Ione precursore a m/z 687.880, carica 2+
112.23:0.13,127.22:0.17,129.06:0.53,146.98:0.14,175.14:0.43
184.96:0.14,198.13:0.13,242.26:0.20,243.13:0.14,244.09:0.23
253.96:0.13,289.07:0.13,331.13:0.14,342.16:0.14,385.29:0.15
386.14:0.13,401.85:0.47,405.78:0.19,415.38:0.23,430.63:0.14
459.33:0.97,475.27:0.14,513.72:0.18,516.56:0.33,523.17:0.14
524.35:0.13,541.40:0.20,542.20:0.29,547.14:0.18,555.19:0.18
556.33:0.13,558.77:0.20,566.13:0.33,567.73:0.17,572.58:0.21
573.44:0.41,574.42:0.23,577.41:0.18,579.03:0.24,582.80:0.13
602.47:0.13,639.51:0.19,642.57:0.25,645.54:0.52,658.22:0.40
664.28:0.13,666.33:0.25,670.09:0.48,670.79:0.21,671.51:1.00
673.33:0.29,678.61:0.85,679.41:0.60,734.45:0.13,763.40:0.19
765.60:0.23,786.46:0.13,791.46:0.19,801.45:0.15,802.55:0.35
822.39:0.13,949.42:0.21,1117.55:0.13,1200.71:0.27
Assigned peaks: 175.14 y1 | 331.13 y2 | 802.55 y6 | 401.85 y6 2+ | 459.33 y7 2+ | 242.26 b2 | 573.44 b5 | 1200.71 b10 | 555.19 b5-H2O | 678.61 prec-H2O 2+
Peptide call: KLTDDLVVC[Carbamidomethyl]RR (99%)
Modifications: carbamidomethylation on C9
Chemical formula: C57H103N19O18S
Share of listed intensity explained: 26%
Backbone bonds with an ion: 5 of 10
From protein: DNA-directed RNA polymerase subunit beta (rpoB, A9W8N8)
Location: 636-646
Taxon: Methylorubrum extorquens
Observed mass: 1373.745 Da

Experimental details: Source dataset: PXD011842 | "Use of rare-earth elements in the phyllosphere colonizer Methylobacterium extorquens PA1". In terms of species, the sample is from Methylorubrum extorquens PA1. Conditions of this sample: strain: PA1; material: bacterial cells. The proteins underwent trypsin digestion. Mass spectrometer Orbitrap Fusion, fragmentation HCD. Low-resolution MS/MS; allow 0.5 m/z on fragment masses.